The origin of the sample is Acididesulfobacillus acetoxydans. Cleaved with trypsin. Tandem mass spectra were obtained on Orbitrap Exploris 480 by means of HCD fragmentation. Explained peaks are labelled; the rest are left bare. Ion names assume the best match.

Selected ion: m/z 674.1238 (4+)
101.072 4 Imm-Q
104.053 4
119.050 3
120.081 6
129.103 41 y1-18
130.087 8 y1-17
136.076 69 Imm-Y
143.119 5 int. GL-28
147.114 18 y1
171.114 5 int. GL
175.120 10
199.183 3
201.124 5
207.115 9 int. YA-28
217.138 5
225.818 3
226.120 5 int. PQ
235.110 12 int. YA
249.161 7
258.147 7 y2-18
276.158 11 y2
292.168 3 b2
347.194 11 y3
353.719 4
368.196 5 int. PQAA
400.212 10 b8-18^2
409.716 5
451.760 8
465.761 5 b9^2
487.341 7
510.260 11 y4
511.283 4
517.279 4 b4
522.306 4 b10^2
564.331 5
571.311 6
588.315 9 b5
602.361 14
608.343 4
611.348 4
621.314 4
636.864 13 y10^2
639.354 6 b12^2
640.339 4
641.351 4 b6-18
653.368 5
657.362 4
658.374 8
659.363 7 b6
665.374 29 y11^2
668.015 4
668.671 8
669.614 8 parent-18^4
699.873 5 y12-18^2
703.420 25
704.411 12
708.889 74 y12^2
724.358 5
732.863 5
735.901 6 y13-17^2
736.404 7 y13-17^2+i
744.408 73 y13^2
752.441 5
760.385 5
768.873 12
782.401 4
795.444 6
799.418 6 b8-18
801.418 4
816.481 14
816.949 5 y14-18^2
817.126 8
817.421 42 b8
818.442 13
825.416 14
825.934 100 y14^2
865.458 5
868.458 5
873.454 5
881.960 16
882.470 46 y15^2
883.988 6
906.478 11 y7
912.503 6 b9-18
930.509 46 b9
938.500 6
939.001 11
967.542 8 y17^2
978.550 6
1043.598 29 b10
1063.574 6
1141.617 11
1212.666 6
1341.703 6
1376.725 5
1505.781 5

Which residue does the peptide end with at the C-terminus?
It is lysine (K).

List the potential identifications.
1) KYPQAATGLLYASGPLRPWLYAEK (prob. 0.99)

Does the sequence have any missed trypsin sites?
Missed sites: 1, after K1.

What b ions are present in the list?
b2, b4, b5, b6, b8, b9, b10 and b12.